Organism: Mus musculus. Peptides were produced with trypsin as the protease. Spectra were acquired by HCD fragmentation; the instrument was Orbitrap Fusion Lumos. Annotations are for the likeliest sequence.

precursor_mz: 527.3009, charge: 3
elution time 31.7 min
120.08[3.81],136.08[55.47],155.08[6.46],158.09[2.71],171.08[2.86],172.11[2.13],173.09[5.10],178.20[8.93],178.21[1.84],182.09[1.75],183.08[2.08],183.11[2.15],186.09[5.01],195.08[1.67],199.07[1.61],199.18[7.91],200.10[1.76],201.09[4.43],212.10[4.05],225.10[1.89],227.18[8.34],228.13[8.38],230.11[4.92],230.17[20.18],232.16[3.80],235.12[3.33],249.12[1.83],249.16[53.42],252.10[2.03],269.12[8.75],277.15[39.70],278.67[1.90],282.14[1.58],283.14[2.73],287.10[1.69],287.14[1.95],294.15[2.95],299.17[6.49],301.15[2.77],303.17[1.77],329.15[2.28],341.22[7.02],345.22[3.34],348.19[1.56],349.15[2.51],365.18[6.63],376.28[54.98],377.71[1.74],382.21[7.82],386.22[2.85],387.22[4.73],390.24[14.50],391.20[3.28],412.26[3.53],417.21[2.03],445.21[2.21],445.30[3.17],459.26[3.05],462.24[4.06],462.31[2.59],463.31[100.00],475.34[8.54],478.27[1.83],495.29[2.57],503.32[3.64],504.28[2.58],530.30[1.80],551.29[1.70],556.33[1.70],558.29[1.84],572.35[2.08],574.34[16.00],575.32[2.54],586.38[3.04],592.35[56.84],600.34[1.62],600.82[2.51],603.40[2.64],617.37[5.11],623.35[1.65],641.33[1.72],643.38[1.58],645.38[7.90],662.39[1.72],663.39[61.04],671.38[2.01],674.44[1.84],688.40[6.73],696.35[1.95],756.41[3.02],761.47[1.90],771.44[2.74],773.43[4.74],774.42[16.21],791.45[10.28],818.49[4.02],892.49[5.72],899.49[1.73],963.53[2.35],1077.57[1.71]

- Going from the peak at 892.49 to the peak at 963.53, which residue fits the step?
  The difference is 71.04, which corresponds to alanine (A), residue mass 71.04.

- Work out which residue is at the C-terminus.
  K, lysine.

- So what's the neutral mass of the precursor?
  The calculation (m/z − 1.00728) × 3 returns 1578.881 Da.

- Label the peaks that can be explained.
  463.31 is y2; 663.39 is y4; 592.35 is y3; 136.08 is immonium Y; 376.28 is y1; 249.16 is a2; 277.15 is b2; 230.17 is intact tag; 774.42 is y5-NH3; 574.34 is y3-H2O; 390.24 is b3; 791.45 is y5; 269.12 is internal NAT-H2O; 228.13 is internal LN; 227.18 is internal LI; 199.18 is internal LI-CO; 645.38 is y4-H2O; 341.22 is internal ILN; 688.40 is b6; 299.17 is internal LNA; 155.08 is internal AT-H2O; 892.49 is y6; 617.37 is b5; 173.09 is internal AT; 186.09 is internal NA; 230.11 is internal TQ; 773.43 is y5-H2O; 387.22 is y5-H2O++; 201.09 is internal AE; 212.10 is internal TQ-H2O; 232.16 is y2++; 503.32 is b4; 412.26 is internal ILNA; 445.30 is y2-H2O; 301.15 is internal ATQ; 771.44 is b7-H2O; 283.14 is internal ATQ-H2O; 158.09 is internal NA-CO; 575.32 is y3-NH3; 963.53 is y7; 329.15 is internal QAE; 172.11 is internal QA-CO; 183.08 is internal AE-H2O; 671.38 is b6-NH3; 287.14 is internal NAT; 200.10 is internal QA; 899.49 is b8-H2O; 1077.57 is y8; 600.34 is b5-NH3

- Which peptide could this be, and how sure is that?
  YLILNATQAESK[+229.1629] 99%

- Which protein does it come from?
  14-3-3 protein beta/alpha (Ywhab, Q9CQV8), residues 106 to 117.

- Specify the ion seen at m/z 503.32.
  Assignment for m/z 503.32: b4, i.e. the first 4 residues (YLIL), charge 1+.

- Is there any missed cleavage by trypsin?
  None were missed.

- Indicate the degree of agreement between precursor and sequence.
  Against the calculated m/z of 527.3013, the error is -0.7 ppm.